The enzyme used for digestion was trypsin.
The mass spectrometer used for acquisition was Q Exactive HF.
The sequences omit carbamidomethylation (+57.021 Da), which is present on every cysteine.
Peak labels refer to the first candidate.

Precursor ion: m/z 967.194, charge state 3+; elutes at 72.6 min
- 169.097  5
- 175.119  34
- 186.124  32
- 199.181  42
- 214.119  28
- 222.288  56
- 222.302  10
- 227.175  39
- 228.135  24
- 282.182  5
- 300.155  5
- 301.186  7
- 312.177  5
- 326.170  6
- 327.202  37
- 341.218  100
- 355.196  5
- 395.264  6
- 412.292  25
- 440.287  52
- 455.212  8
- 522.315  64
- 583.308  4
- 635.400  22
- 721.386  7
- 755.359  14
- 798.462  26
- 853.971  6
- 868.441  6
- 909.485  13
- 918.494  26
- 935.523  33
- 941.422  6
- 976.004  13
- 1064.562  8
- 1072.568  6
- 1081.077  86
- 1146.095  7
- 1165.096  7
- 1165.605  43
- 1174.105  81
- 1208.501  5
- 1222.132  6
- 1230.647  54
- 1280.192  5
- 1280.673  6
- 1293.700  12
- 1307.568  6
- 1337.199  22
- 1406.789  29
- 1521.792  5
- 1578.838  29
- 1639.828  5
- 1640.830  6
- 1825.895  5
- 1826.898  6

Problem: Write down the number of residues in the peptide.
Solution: Length: 25 residues.

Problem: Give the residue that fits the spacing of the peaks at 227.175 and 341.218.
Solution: Observed 114.043, residue mass 114.043, matched to asparagine (N).

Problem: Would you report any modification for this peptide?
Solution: No modification to report.

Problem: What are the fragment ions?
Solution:
341.218	b3
1081.077	y18 2+
1174.105	y20 2+
522.315	y4
1230.647	y21 2+
440.287	b4
1165.605	y9
199.181	a2
227.175	b2
327.202	internal INV
175.119	y1
935.523	y7
186.124	internal KG
1406.789	y11
1578.838	y13
214.119	internal NV
798.462	y6
412.292	a4
228.135	internal IN
635.400	y5
1337.199	y23 2+
976.004	y16 2+
909.485	y15-H2O 2+
1293.700	y10
1064.562	y8
455.212	internal EPID
1165.096	y20-H2O 2+
853.971	y14 2+
326.170	internal PID
1072.568	y18-NH3 2+
1222.132	y21-NH3 2+
312.177	y2
300.155	internal LGE
1280.192	y22 2+
583.308	y9 2+

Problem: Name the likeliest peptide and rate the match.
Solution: IINVLGEPIDEKGDLKTEHYLPIHR (99%)

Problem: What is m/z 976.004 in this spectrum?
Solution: m/z 976.004, ion y16 2+, the last 16 residues (DEKGDLKTEHYLPIHR), charge 2+.

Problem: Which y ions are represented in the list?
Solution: y1, y2, y4, y5, y6, y7, y8, y9, y10, y11, y13, y14, y16, y18, y20, y21, y22 and y23.

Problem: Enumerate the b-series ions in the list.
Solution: b2, b3 and b4.